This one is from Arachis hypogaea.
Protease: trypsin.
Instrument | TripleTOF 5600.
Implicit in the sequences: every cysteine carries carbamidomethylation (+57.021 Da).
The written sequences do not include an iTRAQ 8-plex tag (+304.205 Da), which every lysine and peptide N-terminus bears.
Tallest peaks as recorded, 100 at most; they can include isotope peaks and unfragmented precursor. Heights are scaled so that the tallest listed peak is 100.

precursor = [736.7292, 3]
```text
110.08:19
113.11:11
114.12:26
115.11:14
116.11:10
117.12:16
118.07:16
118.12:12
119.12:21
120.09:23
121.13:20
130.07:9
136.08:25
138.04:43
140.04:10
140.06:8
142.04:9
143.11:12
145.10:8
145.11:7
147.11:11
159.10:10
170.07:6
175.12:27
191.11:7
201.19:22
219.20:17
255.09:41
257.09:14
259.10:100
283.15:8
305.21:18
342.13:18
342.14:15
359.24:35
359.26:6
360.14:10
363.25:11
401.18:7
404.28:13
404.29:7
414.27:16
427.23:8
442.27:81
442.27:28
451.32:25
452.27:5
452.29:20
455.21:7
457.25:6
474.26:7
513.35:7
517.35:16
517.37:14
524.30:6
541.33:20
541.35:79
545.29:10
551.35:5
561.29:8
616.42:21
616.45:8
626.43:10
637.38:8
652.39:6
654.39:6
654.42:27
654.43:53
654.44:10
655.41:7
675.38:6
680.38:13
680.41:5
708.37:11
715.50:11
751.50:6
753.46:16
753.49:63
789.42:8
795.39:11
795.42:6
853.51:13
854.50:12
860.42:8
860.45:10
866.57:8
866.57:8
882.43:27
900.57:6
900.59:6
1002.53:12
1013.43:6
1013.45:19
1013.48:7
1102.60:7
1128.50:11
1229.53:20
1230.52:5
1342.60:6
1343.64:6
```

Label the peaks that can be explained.
mz,ion
359.24,y3 +ALR
545.29,y5 +AD
708.37,y6 +Y
795.39,y7 +S
882.43,y8 +S
1013.48,y9 +M
1128.50,y10 +D
1229.53,y11 +T
442.27,b1 +H
541.35,b2 +V
654.43,b3 +L
753.49,b4 +V
866.57,b5 +I
457.25,y4-NH3
414.27,a1
513.35,a2
626.43,a3
305.21,whole tag
113.11,reporter
114.12,reporter
115.11,reporter
116.11,reporter
117.12,reporter
118.12,reporter
119.12,reporter

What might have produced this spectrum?
HVLVILTDMSSYADALR, very strong

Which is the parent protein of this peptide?
PPC domain-containing protein (Ahy_B04g073551, A0A444ZQT9), residues 281 to 297; it is shared, with other genes numbering 3.